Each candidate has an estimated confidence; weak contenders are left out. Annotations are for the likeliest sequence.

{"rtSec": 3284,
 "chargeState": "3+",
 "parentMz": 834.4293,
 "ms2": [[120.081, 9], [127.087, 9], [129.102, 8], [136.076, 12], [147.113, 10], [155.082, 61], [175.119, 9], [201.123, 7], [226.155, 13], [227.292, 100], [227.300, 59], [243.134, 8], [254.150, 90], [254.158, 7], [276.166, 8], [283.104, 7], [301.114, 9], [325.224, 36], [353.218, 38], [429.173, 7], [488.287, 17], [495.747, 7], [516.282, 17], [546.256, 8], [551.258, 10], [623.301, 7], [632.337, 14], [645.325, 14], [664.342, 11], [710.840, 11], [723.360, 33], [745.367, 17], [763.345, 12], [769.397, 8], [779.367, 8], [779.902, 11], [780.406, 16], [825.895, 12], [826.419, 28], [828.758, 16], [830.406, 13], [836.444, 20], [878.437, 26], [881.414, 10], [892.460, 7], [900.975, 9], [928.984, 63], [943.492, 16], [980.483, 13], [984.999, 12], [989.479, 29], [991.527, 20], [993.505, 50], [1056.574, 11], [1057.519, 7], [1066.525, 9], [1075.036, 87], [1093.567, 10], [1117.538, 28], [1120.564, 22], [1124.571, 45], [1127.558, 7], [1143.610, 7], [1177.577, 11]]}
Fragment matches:
y1 +R: 175.119
y2 +T: 276.166
y5 +QEV: 632.337
y6 +H: 769.397
y7 +G: 826.419
y8 +Y: 989.479
y9 +Q: 1117.538
y10(2+) +Q: 623.301
y12(2+) +SI: 723.360
y13(2+) +I: 779.902
y14(2+) +L: 836.444
y16(2+) +GQ: 928.984
y17(2+) +E: 993.505
y18(2+) +Y: 1075.036
y19(2+) +V: 1124.571
b2 +PG: 155.082
b3 +V: 254.150
b4 +V: 353.218
b5 +Y: 516.282
b6 +E: 645.325
b8 +GQ: 830.406
b9 +L: 943.492
b10 +I: 1056.574
b11 +S: 1143.610
y17-NH3(2+): 984.999
y18-NH3(2+): 1066.525
a2: 127.087
a3: 226.155
a4: 325.224
a5: 488.287
p-NH3(3+): 828.758
int(IS): 201.123
imm Y: 136.076
y13(2+) iso1: 780.406
Plausible peptides:
#1 PGVVYEGQLISIQQYGHQEVTR	0.99
Mass error: -2.0 ppm
Matched intensity: 65%
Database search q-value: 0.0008
Protein's organism: Homo sapiens
Residues whose order the peaks leave open: P1-G2, G7-Q8, Q18-V20

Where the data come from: The sample was obtained from Homo sapiens. enzyme=trypsin. Mass spectrometer: Orbitrap Exploris 480. Fragmentation method: HCD.